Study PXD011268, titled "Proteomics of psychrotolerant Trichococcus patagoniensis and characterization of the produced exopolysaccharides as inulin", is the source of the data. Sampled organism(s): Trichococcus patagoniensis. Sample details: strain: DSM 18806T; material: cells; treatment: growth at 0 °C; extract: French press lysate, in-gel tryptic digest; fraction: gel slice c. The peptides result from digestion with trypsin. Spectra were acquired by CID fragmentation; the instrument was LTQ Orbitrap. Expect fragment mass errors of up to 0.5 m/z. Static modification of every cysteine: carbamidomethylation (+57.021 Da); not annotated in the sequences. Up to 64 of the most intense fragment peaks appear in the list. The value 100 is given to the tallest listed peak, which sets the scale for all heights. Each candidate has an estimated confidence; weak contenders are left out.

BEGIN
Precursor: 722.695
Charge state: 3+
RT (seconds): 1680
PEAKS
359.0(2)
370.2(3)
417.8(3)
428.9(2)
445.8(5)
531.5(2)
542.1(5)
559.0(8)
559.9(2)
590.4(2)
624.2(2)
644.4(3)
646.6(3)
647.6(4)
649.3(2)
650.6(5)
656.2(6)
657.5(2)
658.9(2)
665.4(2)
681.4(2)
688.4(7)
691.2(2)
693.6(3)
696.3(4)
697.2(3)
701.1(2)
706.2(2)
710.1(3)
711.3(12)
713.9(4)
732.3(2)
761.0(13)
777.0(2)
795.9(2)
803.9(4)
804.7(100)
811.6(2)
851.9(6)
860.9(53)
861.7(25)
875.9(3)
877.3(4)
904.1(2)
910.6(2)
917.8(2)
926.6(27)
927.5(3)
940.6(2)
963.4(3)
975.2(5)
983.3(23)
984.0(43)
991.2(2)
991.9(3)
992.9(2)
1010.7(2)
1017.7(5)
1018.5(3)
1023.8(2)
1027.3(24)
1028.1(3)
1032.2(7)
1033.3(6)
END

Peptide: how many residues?
It has 19 residues.

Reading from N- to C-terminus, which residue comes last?
K, lysine.

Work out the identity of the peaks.
  696.3 y12++
  761.0 y13++
  804.7 y14++
  860.9 y15++
  926.6 y16++
  984.0 y17++
  1027.3 y18++

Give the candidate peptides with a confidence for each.
LSNMISETTNEVDTQKLDK
P(correct): 99%

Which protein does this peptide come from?
V/A-type H+-transporting ATPase subunit C (C8U37_101252, A0A2T5IRG5), residues 254 to 272.

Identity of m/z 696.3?
The peak at m/z 696.3 is the ion y12++, which here means the last 12 residues (TTNEVDTQKLDK), charge 2+.

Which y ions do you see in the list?
y12, y13, y14, y15, y16, y17 and y18.